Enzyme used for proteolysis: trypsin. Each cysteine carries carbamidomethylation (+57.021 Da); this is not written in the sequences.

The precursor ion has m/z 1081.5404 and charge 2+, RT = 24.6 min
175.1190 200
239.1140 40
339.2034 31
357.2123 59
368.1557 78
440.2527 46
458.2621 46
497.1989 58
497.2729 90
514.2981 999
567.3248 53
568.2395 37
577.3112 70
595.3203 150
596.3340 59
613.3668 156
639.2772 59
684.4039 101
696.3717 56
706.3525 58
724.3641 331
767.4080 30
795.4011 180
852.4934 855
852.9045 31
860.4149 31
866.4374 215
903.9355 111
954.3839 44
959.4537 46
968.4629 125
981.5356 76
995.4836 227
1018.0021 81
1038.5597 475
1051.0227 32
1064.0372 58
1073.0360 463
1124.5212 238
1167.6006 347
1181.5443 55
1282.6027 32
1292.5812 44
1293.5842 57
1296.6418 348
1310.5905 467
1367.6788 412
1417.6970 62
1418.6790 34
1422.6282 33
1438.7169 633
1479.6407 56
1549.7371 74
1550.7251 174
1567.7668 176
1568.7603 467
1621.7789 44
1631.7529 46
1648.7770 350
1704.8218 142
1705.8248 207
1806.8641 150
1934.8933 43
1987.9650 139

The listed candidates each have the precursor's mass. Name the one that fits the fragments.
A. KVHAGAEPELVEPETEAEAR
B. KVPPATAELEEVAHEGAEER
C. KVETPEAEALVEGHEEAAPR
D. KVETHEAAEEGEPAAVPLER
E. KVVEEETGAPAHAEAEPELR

D (KVETHEAAEEGEPAAVPLER).

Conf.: 0.99
Identified fragments: y1 (175.1190) | y4 (514.2981) | y5 (613.3668) | y6 (684.4039) | y8 (852.4934) | y9 (981.5356) | y10 (1038.5597) | y11 (1167.6006) | y12 (1296.6418) | y13 (1367.6788) | y14 (1438.7169) | y15 (1567.7668) | y16 (1704.8218) | y18 (1934.8933) | b3 (357.2123) | b4 (458.2621) | b5 (595.3203) | b6 (724.3641) | b7 (795.4011) | b8 (866.4374) | b9 (995.4836) | b10 (1124.5212) | b11 (1181.5443) | b12 (1310.5905) | b16 (1648.7770) | b19 (1987.9650) | y4-NH3 (497.2729) | y5-NH3 (596.3340) | y15-NH3 (1550.7251) | y18-NH3++ (959.4537) | b3-H2O (339.2034) | b4-H2O (440.2527) | b5-H2O (577.3112) | b6-H2O (706.3525) | b12-H2O (1292.5812) | b16-NH3 (1631.7529) | a5 (567.3248) | a6 (696.3717) | a7 (767.4080) | precursor-NH3++ (1073.0360) | TH internal (239.1140) | ETH internal (368.1557) | ETHE internal (497.1989) | b12-H2O isotope (1293.5842) | y16 isotope (1705.8248)